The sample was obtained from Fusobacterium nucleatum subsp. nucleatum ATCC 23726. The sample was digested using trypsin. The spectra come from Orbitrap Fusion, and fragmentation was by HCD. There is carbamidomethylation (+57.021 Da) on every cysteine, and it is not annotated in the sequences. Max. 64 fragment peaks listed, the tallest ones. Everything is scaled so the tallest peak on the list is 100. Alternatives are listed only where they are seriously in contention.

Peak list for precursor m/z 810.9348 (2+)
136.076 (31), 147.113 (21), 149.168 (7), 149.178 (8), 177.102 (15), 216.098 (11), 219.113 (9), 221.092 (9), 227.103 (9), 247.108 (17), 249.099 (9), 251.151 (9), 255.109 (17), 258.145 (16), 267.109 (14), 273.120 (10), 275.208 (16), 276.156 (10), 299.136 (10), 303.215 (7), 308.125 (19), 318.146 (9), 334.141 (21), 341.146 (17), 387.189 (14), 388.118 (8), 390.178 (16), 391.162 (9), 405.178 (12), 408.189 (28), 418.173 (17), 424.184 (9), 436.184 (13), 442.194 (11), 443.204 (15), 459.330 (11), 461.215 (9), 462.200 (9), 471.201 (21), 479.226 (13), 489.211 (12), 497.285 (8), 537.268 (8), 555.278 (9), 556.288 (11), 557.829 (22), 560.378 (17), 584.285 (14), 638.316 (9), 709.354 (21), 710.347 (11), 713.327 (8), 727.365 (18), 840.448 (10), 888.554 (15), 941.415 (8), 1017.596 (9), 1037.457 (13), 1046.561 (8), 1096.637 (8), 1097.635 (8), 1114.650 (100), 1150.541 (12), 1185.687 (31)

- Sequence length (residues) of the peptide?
  16 residues.

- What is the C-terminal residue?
  Lysine [K].

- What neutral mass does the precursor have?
  M = (m/z − 1.00728) × 2 = 1619.855 Da.

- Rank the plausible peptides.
  1. GASGYAPENTLTAIKK (0.99)

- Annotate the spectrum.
  147.113 = y1, 275.208 = y2, 459.330 = y4, 560.378 = y5, 888.554 = y8, 1017.596 = y9, 1114.650 = y10, 557.829 = y10++, 1185.687 = y11, 216.098 = b3, 273.120 = b4, 436.184 = b5, 1096.637 = y10-H2O, 255.109 = b4-H2O, 418.173 = b5-H2O, 489.211 = b6-H2O, 408.189 = a5, 308.125 = internal-SGY, 341.146 = internal-PEN, 442.194 = internal-PENT, 555.278 = internal-PENTL, 136.076 = immonium Y, 1097.635 = y10-H2O isotope